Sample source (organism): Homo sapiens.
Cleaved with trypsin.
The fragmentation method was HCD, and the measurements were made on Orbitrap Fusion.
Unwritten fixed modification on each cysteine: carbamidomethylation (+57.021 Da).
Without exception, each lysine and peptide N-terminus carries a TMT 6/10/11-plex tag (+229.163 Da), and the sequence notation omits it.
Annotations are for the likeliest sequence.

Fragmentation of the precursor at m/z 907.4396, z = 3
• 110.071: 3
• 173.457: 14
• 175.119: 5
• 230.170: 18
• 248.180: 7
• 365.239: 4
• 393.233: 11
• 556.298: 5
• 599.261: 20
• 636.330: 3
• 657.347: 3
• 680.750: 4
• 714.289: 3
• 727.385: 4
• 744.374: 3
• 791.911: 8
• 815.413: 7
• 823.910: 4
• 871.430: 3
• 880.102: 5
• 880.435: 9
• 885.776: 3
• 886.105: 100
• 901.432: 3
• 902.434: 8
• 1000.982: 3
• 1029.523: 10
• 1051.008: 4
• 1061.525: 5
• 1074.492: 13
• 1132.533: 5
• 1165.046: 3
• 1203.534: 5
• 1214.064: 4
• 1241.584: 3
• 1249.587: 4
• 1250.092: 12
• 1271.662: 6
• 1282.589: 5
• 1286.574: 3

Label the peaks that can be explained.
175.119 = y1; 599.261 = y4; 714.289 = y5; 1271.662 = y8; 636.330 = y8(2+); 823.910 = y11(2+); 393.233 = b1; 556.298 = b2; 657.347 = b3; 744.374 = b4; 815.413 = b5; 1074.492 = b8; 1203.534 = b9; 1061.525 = b15(2+); 791.911 = y11-CH4SO(2+); 1286.574 = b10-CH4SO; 1214.064 = b17-H2O(2+); 365.239 = a1; 886.105 = precursor-CH4SO(3+); 901.432 = precursor-H2O(3+); 230.170 = intact tag

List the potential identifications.
  YYTSASGDEM[Oxidation]VSLKDYCTR | 0.99

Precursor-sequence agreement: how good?
Theoretical m/z = 907.4364, thus error = +3.5 ppm.

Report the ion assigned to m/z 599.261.
The identity of the m/z 599.261 peak is y4: the last 4 residues (YCTR), charge 1+.